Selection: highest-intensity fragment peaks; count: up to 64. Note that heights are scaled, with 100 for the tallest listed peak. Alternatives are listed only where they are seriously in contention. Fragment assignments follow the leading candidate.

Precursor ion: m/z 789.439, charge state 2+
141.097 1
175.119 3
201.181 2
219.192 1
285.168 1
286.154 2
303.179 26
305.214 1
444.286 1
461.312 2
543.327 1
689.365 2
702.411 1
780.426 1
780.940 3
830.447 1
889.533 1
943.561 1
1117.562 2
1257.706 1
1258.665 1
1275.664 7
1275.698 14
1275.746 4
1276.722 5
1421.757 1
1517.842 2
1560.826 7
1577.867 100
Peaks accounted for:
175.119,y1 +R
303.179,y2 +Q
689.365,y6
1117.562,y9 +WIE
461.312,b1 +[+304.2054]-R
889.533,b4 +WIE
1275.698,b8
285.168,y2-18
286.154,y2-17
1257.706,b8-18
1258.665,b8-17
780.426,precursor-18^2+
780.940,precursor-17^2+
1577.867,precursor
305.214,intact tag
Candidates, best first:
1. [+304.2054]-RWIEALSDQR: fairly high, 90%
Theoretical neutral mass: 1576.8628 Da | Intensity explained: 82% | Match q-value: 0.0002 | Protein's organism: Arachis hypogaea

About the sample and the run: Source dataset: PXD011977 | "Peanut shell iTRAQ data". Sample from Arachis hypogaea. Protein cleavage by trypsin. Instrument | TripleTOF 5600.